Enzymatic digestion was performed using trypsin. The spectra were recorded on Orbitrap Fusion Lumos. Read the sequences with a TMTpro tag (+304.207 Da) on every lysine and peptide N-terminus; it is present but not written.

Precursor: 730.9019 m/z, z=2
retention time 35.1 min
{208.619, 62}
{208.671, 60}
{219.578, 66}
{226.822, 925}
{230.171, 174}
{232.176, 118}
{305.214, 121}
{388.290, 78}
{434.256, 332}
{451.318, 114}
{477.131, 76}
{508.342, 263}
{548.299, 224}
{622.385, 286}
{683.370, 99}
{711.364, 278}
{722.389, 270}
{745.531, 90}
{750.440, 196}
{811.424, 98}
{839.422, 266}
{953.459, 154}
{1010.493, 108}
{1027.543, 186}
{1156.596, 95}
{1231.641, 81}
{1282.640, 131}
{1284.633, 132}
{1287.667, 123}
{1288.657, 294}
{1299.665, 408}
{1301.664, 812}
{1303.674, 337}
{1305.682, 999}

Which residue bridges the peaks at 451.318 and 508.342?
Delta = 57.024; match: glycine (G) (residue mass 57.021).

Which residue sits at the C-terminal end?
Lysine [K].

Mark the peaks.
451.318 = y1, 508.342 = y2, 622.385 = y3, 750.440 = y4, 1027.543 = y6, 434.256 = b1, 548.299 = b2, 711.364 = b3, 839.422 = b4, 953.459 = b5, 1010.493 = b6, 683.370 = a3, 811.424 = a4, 722.389 = p-NH3²⁺, 305.214 = intact tag

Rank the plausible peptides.
ENYQNGK, probability 99%

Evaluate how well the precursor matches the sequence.
Error -1.6 ppm vs. calculated m/z 730.9031.

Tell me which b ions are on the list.
b1, b2, b3, b4, b5 and b6.

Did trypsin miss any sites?
It has none.

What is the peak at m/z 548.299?
The peak at m/z 548.299 comes from b2, that is, the first 2 residues (EN), charge 1+.